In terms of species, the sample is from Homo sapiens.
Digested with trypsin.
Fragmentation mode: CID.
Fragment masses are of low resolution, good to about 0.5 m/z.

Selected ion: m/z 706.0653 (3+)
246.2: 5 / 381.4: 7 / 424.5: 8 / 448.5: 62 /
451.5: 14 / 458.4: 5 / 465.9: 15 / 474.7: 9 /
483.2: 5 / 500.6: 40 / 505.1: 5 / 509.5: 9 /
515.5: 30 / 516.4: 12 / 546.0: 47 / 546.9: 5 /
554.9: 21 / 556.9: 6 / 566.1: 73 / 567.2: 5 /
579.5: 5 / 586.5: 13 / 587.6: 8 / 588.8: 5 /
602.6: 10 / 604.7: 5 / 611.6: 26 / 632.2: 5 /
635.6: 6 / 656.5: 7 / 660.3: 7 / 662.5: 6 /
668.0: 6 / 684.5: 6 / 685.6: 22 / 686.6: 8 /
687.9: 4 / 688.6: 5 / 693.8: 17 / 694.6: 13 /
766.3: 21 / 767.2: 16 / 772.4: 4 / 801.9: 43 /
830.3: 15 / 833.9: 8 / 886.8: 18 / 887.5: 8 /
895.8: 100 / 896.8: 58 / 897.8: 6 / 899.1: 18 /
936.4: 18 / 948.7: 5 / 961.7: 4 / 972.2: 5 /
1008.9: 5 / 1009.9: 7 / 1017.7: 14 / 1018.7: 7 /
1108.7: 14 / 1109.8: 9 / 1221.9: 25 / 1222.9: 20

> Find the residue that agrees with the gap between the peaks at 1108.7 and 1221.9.
Peak-to-peak difference 113.2; matches leucine or isoleucine (L/I), residue mass 113.1.

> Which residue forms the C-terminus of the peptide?
R, that is, arginine.

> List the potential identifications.
(+304.21)-LGENETC(+57.02)IPIVAGIVAR, probability 99%

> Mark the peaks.
246.2 y2, 424.5 b5^2, 448.5 y9^2, 458.4 y4, 505.1 y10^2, 515.5 y5, 516.4 y5 M+1, 554.9 b7^2, 586.5 y6, 602.6 b8-H2O^2, 604.7 b3, 611.6 b8^2, 635.6 y12^2, 660.3 b9^2, 685.6 y7, 686.6 y7 M+1, 766.3 b11^2, 801.9 b12^2, 830.3 b13^2, 886.8 b14^2, 895.8 y9, 896.8 y9 M+1, 936.4 b15^2, 948.7 b6, 1008.9 y10, 1108.7 b7, 1109.8 b7 M+1, 1221.9 b8, 1222.9 b8 M+1

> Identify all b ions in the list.
b3, b5, b6, b7, b8, b9, b11, b12, b13, b14 and b15.